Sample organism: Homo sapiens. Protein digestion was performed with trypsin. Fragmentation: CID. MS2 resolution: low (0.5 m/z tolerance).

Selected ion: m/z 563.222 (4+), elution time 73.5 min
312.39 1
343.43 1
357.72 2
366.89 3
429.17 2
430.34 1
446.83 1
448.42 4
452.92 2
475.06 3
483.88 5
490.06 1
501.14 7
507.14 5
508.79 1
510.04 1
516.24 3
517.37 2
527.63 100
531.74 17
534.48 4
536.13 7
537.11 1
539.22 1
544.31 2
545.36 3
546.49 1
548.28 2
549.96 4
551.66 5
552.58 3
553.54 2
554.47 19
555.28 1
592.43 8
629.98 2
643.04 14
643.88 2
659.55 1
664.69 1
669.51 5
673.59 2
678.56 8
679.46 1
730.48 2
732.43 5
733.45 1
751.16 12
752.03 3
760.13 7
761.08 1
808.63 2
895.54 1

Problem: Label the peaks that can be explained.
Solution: {"483.88": "b8 2+", "516.24": "b4", "534.48": "b9 2+", "592.43": "y9 2+", "643.04": "y10 2+", "678.56": "y11 2+", "732.43": "b6", "733.45": "b6 iso1", "751.16": "y12-H2O 2+ or y12-NH3 2+"}

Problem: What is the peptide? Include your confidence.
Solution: HAFC(cam)TDYATGFC(cam)C(cam)HC(cam)QSK
Assignment confidence: secure

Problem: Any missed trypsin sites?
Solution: There are none.